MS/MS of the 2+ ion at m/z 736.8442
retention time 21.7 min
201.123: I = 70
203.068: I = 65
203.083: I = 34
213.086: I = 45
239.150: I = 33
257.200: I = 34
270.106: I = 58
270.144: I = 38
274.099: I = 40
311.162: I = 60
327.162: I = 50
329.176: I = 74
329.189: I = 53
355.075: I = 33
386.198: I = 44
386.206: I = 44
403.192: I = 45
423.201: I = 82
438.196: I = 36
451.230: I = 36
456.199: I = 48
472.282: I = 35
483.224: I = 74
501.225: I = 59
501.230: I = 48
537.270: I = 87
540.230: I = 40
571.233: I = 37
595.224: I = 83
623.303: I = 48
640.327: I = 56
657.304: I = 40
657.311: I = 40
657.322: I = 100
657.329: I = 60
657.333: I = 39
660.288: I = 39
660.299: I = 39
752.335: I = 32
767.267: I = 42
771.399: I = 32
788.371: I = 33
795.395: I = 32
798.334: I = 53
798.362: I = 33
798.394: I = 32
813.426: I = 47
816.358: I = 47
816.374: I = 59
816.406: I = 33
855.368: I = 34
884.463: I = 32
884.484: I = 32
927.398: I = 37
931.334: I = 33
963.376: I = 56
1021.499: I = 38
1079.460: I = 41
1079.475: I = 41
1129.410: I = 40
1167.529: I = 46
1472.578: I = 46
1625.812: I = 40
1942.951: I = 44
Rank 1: DSLSDAAGVGVDGPNV
Assignment confidence: 90%
Modified residues: none | Elemental formula: C60H97N17O26 | Monoisotopic mass: 1471.6791 Da | Precursor error: -3.5 ppm | Explained intensity: 26% | Organism: Homo sapiens | Observed mass: 1471.674 Da
Marked peaks:
b2: 203.068
y3: 329.176
y4: 386.206
b4: 403.192
y5-18: 483.224
y5: 501.230
b6-18: 571.233
y7: 657.322
b7: 660.288
y9-18: 795.395
b9-18: 798.362
y9: 813.426
b9: 816.374
b10-18: 855.368
y10: 884.463

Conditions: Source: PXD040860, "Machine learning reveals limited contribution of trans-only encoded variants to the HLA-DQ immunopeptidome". Sample from Homo sapiens. Recorded for this sample: run type: fraction series; strain: IHW09090; material: HLA-homozygous B lymphoblastoid cells; medium: RPMI with 15% fetal bovine serum and sodium pyruvate; extract: HLA-DQ-bound peptides (SPVL3 antibody affinity eluate); fraction: RP-HPLC fraction 20. Digestion protocol: none (no protease). Note that the instrument was TripleTOF 5600.